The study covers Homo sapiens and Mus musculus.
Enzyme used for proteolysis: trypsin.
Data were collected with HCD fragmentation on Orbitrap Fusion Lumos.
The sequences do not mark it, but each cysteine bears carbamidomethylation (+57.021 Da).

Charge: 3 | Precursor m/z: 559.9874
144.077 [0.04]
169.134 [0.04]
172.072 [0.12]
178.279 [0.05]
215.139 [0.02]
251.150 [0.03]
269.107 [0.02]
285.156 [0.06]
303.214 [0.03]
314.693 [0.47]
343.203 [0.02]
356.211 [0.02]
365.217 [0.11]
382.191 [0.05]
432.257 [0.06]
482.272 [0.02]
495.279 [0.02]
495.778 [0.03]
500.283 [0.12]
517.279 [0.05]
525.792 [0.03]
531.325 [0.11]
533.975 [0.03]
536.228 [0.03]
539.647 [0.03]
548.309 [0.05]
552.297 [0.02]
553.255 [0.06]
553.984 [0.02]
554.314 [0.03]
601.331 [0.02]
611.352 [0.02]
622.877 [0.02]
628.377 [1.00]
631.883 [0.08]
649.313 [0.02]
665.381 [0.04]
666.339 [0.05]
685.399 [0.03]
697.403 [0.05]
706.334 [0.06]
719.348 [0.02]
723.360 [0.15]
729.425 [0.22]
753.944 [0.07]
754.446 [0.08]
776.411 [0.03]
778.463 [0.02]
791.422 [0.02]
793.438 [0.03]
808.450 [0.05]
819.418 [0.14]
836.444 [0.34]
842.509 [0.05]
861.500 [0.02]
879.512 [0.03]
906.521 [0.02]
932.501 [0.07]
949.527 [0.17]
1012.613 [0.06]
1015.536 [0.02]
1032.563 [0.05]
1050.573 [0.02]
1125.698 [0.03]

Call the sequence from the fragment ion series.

In neutral form, the 3+ precursor at m/z 559.9874 has a mass of 1676.940 Da.

The y-ion series, read from the C-terminus, with a start of 19.018 (water plus a proton):
y2 303.214: +284.196 = perhaps K + R (order unknown)
y3 432.257: +129.043 = E
y4 531.325: +99.068 = V
y5 628.377: +97.052 = P
y6 729.425: +101.048 = T
y7 842.509: +113.084 = L/I
y9 1012.613: +170.104 = perhaps A + V, or G + L/I (order unknown)
y10 1125.698: +113.085 = L/I
Gap between the last y ion and the whole peptide (MH+): 552.25 = a gap that this step does not resolve

b series, N-terminal end first, starting from the mass of a proton (1.007):
b ion 172.072: +171.065 = perhaps G + N (order unknown)
b ion 285.156: +113.084 = L/I
b ion 553.255: +268.099 = perhaps H + M (order unknown)
b ion 666.339: +113.084 = L/I
b ion 723.360: +57.021 = G
b ion 836.444: +113.084 = L/I
b ion 949.527: +113.083 = L/I
b ion 1050.573: +101.046 = T

From these steps alone: <171.065>L<268.099>LGLLTPVE<284.196>. I and L are not distinguished.

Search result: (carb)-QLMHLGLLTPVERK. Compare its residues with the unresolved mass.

Gap 171.065 -> (carb)-Q (171.064)
Gap 268.099 -> MH (268.099)
Gap 284.196 -> RK (284.196)
Peptide mass: 1676.940 Da (calculated).

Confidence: very likely, 90%
Fragment annotation:
303.214,y2
432.257,y3
531.325,y4
628.377,y5
314.693,y5 2+
729.425,y6
365.217,y6 2+
842.509,y7
1012.613,y9
1125.698,y10
631.883,y11 2+
697.403,y12 2+
753.944,y13 2+
172.072,b1
285.156,b2
553.255,b4
666.339,b5
723.360,b6
836.444,b7
949.527,b8
1050.573,b9
525.792,b9 2+
611.352,y5-NH3
356.211,y6-H2O 2+
622.877,y11-H2O 2+
536.228,b4-NH3
649.313,b5-NH3
706.334,b6-NH3
819.418,b7-NH3
932.501,b8-NH3
1032.563,b9-H2O
517.279,b9-NH3 2+
144.077,a1
808.450,a7
553.984,parent-H2O 3+
554.314,parent-NH3 3+
215.139,int LT
251.150,int HL
269.107,int MH
382.191,int LMH
482.272,int PVER
754.446,y13 2+ iso1